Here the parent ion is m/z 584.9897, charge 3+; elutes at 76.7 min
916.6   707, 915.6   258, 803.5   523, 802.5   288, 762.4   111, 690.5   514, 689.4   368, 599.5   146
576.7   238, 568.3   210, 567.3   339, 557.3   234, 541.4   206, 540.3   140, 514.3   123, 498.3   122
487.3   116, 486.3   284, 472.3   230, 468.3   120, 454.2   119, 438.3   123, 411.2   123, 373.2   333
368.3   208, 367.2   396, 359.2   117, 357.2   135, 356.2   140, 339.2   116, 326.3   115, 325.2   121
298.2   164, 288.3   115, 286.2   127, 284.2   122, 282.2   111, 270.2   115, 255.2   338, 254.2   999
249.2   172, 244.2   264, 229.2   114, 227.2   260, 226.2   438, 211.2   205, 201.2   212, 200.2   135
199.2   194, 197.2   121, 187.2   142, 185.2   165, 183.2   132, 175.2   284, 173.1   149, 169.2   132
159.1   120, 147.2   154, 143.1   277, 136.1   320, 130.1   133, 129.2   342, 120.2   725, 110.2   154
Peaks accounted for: 175.2 = y1 +R, 373.2 = y3 +PT, 486.3 = y4 +I, 599.5 = y5 +L, 762.4 = y6 +Y, 201.2 = b2 +VT, 359.2 = b4 +GT, 356.2 = y3-NH3, 183.2 = b2-H2O, 173.1 = a2, 120.2 = imm F, 136.1 = imm Y
Peptide: VTGTKEDIFYLIPTR - 99%
PTMs: none | Formula: C81H129N19O24 | Precursor error: +0.8 ppm | Cleavages seen: 7 of 14 | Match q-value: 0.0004 | Measured neutral mass: 1751.947 Da | Order taken from the database: V1-T2, G3-T4, K5-F9, P13-T14

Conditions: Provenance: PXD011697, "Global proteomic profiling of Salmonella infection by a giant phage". The biological source of the sample is Salmonella phage SPN3US. Conditions of this sample: material: cells; medium: M9CA medium with glucose. The peptides come from proteins digested with trypsin. What were the spectra measured on? Orbitrap Fusion Lumos. Fragment m/z values are accurate only to about 0.5.